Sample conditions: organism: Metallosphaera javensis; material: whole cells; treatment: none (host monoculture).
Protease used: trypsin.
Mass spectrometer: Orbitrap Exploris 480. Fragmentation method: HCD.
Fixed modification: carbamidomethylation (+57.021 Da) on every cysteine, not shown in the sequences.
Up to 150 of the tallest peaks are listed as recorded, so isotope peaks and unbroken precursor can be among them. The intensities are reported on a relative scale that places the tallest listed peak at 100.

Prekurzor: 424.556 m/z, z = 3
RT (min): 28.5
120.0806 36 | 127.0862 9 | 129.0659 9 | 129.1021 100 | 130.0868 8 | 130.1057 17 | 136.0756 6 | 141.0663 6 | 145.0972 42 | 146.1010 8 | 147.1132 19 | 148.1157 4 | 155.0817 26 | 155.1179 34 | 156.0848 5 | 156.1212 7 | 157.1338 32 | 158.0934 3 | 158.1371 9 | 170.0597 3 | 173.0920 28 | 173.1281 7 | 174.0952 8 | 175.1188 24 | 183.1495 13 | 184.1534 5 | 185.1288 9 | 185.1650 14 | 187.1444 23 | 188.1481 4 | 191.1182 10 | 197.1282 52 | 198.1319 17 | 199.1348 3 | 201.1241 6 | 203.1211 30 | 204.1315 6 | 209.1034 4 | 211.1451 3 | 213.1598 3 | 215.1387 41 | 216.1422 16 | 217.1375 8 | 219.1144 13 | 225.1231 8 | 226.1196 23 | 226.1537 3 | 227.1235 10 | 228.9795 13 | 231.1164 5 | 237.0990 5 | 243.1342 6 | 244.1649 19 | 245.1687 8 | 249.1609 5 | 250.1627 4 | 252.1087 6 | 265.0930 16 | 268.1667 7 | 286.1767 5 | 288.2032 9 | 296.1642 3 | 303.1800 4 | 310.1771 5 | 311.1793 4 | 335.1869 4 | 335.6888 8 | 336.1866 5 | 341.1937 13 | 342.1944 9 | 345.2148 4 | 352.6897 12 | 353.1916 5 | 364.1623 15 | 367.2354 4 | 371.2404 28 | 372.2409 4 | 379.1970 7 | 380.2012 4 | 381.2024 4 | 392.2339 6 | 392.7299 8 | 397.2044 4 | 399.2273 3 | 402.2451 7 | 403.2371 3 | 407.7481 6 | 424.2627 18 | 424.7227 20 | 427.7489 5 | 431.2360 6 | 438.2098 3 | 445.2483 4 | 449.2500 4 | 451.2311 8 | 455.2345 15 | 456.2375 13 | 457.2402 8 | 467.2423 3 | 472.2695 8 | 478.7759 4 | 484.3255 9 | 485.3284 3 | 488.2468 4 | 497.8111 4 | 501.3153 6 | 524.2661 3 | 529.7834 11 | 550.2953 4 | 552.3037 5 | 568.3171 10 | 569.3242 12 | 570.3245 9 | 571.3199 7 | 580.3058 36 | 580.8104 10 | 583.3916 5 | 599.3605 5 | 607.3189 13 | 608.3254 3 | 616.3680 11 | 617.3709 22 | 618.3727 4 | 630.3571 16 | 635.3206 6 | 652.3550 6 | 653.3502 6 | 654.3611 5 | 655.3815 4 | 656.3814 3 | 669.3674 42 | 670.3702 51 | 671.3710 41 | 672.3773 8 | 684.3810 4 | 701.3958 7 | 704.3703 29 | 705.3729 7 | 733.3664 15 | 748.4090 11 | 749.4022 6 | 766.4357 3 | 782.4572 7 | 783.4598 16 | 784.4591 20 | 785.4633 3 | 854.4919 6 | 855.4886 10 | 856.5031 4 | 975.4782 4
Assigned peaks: y1+ +R 175.1188 | y3+ +FE 451.2311 | y3++ 226.1196 | y4+ +V 550.2953 | y5+ +G 607.3189 | y6+ +P 704.3703 | y6++ 352.6897 | b4+ 431.2360 | y1-NH3+ 158.0934 | b4-CH4SO+ 367.2354 | a2+ 219.1144 | a4+ 403.2371 | immonium F 120.0806 | y6++ iso1 353.1916 | y5+ iso1 608.3254 | y6+ iso1 705.3729
Top candidate: M[Oxidation]VIAHPGVFER
P(correct): 0.90
PTMs: oxidation on M1; Molecular formula: C57H90N16O15S; Calculated mass: 1270.6492 Da; Intensity explained: 11%; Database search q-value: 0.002; Neutral mass: 1270.646 Da